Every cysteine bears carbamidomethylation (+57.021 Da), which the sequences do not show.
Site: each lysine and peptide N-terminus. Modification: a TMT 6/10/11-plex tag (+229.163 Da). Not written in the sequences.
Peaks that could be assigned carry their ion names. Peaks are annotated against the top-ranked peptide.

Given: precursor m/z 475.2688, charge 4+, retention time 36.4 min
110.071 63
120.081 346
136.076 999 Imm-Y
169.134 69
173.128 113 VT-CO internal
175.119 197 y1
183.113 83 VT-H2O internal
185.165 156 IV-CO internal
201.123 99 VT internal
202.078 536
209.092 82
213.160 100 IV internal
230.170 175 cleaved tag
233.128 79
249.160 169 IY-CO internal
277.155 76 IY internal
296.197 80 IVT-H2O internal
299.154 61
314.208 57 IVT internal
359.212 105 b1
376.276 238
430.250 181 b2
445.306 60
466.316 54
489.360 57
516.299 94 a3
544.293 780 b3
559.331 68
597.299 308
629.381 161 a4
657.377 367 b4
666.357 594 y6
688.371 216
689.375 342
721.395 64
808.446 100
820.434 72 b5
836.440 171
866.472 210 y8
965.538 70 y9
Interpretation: EANIYIVTVPT(-h2o)PVDR
Probability correct: 0.55
Not ruled out: EANIYIVTVPTPVD(-h2o)R (confidence 0.25)
The doubt is over which residue is modified.
Source protein: Nucleotide sugar dehydrogenase (EU348_16750, A0A411DQT2)
Precursor neutral mass: 1897.046 Da

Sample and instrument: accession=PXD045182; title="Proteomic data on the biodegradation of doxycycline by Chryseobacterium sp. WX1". The sample was prepared from Chryseobacterium sp. P567. Sample details: strain: WX1; material: cells; time: 24 h; medium: doxycycline degradation medium. Cleavage enzyme: trypsin. Acquisition details: instrument Orbitrap Exploris 480, fragmentation HCD.